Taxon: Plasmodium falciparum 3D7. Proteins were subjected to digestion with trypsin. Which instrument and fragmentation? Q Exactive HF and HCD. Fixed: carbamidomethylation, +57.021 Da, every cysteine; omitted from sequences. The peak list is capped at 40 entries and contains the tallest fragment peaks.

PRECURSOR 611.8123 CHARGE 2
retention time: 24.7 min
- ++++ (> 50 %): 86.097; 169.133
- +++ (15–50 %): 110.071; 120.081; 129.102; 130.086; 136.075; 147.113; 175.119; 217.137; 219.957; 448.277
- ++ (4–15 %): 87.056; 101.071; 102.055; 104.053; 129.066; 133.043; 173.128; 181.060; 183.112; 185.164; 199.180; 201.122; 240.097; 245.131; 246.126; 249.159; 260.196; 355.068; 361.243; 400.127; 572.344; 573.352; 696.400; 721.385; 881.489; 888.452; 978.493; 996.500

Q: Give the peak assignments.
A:
86.097: imm L/I
101.071: imm Q
102.055: imm E
104.053: imm M
129.102: y1-H2O+
130.086: y1-NH3+
133.043: imm C(cam)
147.113: y1+
217.137: a2+
245.131: b2+
260.196: y2+
361.243: y3+
448.277: y4+
721.385: y6+
978.493: y8+

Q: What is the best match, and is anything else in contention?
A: LMEQCLSTLK
Confidence in the match: 99%

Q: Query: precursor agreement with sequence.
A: From the calculated m/z, 611.8121, an error of +0.3 ppm follows.